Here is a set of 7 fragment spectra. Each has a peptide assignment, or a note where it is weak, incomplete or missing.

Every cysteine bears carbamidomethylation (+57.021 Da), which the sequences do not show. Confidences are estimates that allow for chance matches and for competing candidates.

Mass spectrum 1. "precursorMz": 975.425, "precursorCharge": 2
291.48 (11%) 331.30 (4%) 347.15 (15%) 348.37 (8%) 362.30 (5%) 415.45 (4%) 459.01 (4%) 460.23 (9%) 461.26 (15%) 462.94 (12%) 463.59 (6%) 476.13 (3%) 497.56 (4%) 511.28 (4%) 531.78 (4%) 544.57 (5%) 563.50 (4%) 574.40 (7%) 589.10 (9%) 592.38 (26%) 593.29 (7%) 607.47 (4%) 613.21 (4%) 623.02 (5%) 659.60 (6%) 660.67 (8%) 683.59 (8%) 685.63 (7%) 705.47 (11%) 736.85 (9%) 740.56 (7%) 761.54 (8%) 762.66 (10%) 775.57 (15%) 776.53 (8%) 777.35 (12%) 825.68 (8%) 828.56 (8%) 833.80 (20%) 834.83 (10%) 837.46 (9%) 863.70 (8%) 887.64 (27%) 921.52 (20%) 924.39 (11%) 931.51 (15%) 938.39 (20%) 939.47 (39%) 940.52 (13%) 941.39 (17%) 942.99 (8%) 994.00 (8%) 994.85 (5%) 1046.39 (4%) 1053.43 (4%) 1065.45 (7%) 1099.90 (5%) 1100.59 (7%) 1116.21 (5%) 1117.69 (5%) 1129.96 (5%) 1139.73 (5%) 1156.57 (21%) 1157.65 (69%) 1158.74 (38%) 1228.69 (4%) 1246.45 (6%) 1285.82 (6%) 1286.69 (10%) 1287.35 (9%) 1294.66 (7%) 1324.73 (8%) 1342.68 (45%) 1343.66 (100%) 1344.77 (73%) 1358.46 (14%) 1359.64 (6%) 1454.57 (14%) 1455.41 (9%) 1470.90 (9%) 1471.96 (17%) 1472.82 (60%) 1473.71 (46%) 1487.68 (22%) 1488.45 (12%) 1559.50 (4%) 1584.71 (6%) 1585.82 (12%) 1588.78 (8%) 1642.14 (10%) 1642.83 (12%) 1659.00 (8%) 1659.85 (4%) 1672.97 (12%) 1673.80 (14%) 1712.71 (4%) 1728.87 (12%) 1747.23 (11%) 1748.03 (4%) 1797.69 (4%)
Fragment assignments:
y4+: 362.30
y6+ +ET: 592.38
y7+ +I: 705.47
y10+ +YCQ(+0.98): 1157.65
y11+ +E: 1286.69
y12+ +G: 1343.66
y13+ +E: 1472.82
y13++: 736.85
y14+ +I: 1585.82
b5+: 607.47
b12+: 1487.68
b13+ +T: 1588.78
y6-H2O+: 574.40
b3-H2O+: 347.15
b4-H2O+: 460.23
b4-NH3+: 461.26
b8-H2O+: 938.39
b8-NH3+: 939.47
b14-NH3+: 1642.83
b15-H2O+: 1728.87
y6+ 13C: 593.29
b8-NH3+ 13C: 940.52
y10+ 13C: 1158.74
y12+ 13C: 1344.77
y13+ 13C: 1473.71
Candidate: YNSIEGEYCQ(+0.98)IETASGK
Chance of being right: 0.95
Theoretical neutral mass: 1948.8360 Da
Backbone bonds with an ion: 9 of 16
Taxon: Bacillus subtilis

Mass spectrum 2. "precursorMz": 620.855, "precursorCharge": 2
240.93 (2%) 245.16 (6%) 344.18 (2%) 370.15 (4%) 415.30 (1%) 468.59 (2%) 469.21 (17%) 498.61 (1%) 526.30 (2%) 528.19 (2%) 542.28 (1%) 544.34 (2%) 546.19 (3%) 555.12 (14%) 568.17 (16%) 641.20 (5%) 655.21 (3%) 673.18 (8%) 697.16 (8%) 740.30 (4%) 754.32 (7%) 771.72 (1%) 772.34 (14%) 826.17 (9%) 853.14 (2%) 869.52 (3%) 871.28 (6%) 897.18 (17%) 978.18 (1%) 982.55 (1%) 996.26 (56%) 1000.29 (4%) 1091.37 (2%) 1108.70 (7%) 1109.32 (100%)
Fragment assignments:
y2+ +II: 245.16
y6+: 673.18
y7+ +V: 772.34
y8+ +V: 871.28
y9+ +E: 1000.29
b2+ +(+27.99)-LV: 240.93
b3+ +E: 370.15
b4+ +V: 469.21
b5+ +V: 568.17
b6+ +E: 697.16
b7+ +E: 826.17
b8+ +A: 897.18
b9+ +V: 996.26
b10+ +I: 1109.32
y6-H2O+: 655.21
y7-H2O+: 754.32
y8-H2O+: 853.14
b10-H2O+: 1091.37
Candidate: (+27.99)-LVEVVEEAVII
Chance of being right: 0.90
Theoretical neutral mass: 1239.6962 Da
Backbone bonds with an ion: 9 of 10
Taxon: Bacillus subtilis

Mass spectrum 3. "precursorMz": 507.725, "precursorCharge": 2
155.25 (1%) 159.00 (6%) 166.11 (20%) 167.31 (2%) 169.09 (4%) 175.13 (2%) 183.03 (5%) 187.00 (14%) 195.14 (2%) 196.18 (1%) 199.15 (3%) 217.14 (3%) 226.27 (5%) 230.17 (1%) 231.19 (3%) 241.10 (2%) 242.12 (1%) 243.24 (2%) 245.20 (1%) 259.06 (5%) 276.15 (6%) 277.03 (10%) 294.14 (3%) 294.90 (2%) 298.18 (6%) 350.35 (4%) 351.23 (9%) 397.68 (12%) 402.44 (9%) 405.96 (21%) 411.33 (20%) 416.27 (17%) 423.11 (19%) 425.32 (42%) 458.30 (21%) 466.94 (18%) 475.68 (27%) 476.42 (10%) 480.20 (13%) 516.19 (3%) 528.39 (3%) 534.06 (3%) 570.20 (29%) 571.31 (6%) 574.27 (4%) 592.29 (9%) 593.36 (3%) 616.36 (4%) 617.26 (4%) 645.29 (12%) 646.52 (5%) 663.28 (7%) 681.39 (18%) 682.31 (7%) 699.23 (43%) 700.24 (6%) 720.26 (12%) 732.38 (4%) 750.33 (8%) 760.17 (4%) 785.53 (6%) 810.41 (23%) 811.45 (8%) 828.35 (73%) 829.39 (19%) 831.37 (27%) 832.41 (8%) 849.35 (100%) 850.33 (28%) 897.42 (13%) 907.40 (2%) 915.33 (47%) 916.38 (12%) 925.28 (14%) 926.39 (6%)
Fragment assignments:
y1+ +F: 166.11
y3+ +KE: 423.11
y4+ +M(+15.99): 570.20
y5+ +E: 699.23
y6+ +E: 828.35
y7+ +S: 915.33
y7++: 458.30
b2+ +VS: 187.00
b5+ +EEM(+15.99): 592.29
b6+ +K: 720.26
b7+ +E: 849.35
b7++: 425.32
y2-H2O+: 277.03
b2-H2O+: 169.09
b3-H2O+: 298.18
b5-H2O+: 574.27
b7-H2O+: 831.37
a2+: 159.00
y4+ 13C: 571.31
b5+ 13C: 593.36
y5+ 13C: 700.24
y6+ 13C: 829.39
b7+ 13C: 850.33
y7+ 13C: 916.38
Candidate: VSEEM(+15.99)KEF
Chance of being right: 0.99
Theoretical neutral mass: 1013.4376 Da
Backbone bonds with an ion: 7 of 7
Taxon: Bacillus subtilis

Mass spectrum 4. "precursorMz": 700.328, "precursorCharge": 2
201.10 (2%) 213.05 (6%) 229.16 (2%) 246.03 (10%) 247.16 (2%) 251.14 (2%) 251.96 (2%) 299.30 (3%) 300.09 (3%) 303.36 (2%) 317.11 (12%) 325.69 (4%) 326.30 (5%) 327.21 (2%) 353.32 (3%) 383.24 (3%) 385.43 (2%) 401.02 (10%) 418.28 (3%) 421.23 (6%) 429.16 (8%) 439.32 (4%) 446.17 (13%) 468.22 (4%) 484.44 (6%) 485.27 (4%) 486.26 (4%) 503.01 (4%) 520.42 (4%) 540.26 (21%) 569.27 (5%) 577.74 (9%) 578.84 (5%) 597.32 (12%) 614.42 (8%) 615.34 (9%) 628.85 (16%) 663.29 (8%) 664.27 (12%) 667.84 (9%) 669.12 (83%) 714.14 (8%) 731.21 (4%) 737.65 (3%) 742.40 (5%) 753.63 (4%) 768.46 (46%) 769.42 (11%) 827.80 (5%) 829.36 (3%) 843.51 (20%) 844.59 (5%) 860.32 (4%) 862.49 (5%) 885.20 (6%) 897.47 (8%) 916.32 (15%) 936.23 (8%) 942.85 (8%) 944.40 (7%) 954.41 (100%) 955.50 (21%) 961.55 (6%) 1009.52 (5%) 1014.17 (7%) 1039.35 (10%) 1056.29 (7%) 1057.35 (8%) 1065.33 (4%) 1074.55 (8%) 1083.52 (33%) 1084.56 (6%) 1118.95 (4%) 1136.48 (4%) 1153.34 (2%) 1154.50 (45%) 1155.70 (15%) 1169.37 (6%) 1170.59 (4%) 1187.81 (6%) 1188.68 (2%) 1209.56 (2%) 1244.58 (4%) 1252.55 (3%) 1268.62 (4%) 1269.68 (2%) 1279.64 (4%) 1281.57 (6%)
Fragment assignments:
y2+ +GH: 213.05
y4+ +IL: 439.32
y5+ +T: 540.26
y6+ +E: 669.12
y7+ +V: 768.46
y8+ +E: 897.47
y9+ +G: 954.41
y10+ +E: 1083.52
y11+ +A: 1154.50
y11++: 577.74
y12+ +N: 1268.62
b2+ +MN: 246.03
b3+ +A: 317.11
b4+ +E: 446.17
b7+ +GEV: 731.21
b8+ +E: 860.32
b10+ +TI: 1074.55
b12+ +LG: 1244.58
y4-H2O+: 421.23
y11-H2O+: 1136.48
b2-NH3+: 229.16
b3-NH3+: 300.09
b4-NH3+: 429.16
b5-NH3+: 486.26
b9-NH3+: 944.40
b10-NH3+: 1057.35
y7+ 13C: 769.42
y9+ 13C: 955.50
y10+ 13C: 1084.56
y12+ 13C: 1269.68
Candidate: MNAEGEVETILGH
Chance of being right: 0.99
Theoretical neutral mass: 1398.6449 Da
Backbone bonds with an ion: 12 of 12
Taxon: Bacillus subtilis

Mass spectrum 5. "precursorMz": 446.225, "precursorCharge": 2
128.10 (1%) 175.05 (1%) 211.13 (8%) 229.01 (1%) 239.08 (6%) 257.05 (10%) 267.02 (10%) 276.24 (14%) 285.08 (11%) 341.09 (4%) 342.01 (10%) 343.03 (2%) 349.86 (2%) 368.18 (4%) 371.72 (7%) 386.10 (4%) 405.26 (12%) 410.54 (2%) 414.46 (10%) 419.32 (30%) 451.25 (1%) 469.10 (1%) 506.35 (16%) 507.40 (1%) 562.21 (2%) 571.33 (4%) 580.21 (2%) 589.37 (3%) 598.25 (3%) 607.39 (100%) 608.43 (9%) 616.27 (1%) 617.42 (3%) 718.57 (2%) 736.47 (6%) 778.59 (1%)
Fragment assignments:
y2+ +TR: 276.24
y3+ +E: 405.26
y4+ +T: 506.35
y5+ +T: 607.39
y6+ +E: 736.47
b2+ +(+42.01)-IE: 285.08
y5-H2O+: 589.37
b3-H2O+: 368.18
b5-H2O+: 598.25
y4+ 13C: 507.40
y5+ 13C: 608.43
Candidate: (+42.01)-IETTETR
Chance of being right: 0.85
Theoretical neutral mass: 890.4345 Da
Backbone bonds with an ion: 5 of 6
Taxon: Bacillus subtilis

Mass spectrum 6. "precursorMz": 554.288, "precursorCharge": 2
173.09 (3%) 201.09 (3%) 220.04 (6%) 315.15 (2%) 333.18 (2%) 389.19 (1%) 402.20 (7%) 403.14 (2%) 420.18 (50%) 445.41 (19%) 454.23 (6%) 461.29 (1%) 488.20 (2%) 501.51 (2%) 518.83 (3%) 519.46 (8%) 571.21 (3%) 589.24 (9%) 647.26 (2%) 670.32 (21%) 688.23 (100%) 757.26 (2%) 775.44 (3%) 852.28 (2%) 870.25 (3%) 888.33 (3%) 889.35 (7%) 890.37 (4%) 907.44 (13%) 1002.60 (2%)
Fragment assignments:
y2+ +WK: 333.18
y3+ +S: 420.18
y8+: 907.44
y8++: 454.23
b2+ +SI: 201.09
b5+ +TEG: 488.20
b7+ +SI: 688.23
b8+ +S: 775.44
y2-H2O+: 315.15
y3-H2O+: 402.20
y8-H2O+: 889.35
y8-H2O++: 445.41
y9-H2O+: 1002.60
b7-H2O+: 670.32
b8-H2O+: 757.26
a2+: 173.09
Candidate: SITEGSISWK
Chance of being right: 0.80

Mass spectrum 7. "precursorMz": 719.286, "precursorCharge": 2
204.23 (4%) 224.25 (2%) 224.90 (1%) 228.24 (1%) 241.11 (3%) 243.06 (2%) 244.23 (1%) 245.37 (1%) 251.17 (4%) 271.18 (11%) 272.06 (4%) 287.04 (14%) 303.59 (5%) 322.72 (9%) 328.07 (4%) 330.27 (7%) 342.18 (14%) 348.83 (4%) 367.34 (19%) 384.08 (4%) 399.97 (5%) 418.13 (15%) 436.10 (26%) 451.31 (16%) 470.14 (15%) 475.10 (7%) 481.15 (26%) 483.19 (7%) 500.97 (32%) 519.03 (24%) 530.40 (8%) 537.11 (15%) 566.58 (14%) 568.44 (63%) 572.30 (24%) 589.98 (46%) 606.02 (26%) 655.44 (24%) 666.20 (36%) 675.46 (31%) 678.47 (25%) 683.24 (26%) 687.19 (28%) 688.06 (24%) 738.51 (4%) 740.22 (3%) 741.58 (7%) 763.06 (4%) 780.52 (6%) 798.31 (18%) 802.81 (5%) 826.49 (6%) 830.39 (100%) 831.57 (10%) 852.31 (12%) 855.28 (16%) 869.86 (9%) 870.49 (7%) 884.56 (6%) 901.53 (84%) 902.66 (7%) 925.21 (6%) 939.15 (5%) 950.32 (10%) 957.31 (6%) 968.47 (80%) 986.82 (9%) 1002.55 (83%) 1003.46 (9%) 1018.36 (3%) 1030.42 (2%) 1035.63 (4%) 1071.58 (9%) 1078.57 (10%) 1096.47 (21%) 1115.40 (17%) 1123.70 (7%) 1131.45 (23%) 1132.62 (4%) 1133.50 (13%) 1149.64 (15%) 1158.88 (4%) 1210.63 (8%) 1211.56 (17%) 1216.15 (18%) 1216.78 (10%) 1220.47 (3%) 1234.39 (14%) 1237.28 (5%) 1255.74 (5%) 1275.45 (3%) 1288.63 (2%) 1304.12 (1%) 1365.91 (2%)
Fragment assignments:
y2+ +GK: 204.23
y3+ +Y: 367.34
y4+ +N: 481.15
y5+ +S: 568.44
y7+ +DF: 830.39
y8+ +A: 901.53
y8++: 451.31
y9+ +T: 1002.55
y10+ +M: 1133.50
b3+ +(+42.01)-M(+15.99)DM: 436.10
b4+ +T: 537.11
b7+ +ADF: 870.49
b8+ +S: 957.31
b9+ +N: 1071.58
b10+ +Y: 1234.39
y8-NH3+: 884.56
b2-H2O+: 287.04
b3-H2O+: 418.13
b7-H2O+: 852.31
y7+ 13C: 831.57
y8+ 13C: 902.66
y9+ 13C: 1003.46
Candidate: (+42.01)-M(+15.99)DMTADFSNYGK
Chance of being right: 0.70
Other contenders: (+42.01)-MDM(+15.99)TADFSNYGK (prob. 0.20)
Taxon: Bacillus subtilis

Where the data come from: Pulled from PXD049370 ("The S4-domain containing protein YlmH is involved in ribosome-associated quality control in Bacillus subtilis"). The analysed material came from Bacillus subtilis subsp. subtilis str. 168. The proteins had been digested by trypsin. Mass spectrometer used: Q Exactive Plus. The fragment scans are low resolution (about ±0.5 m/z).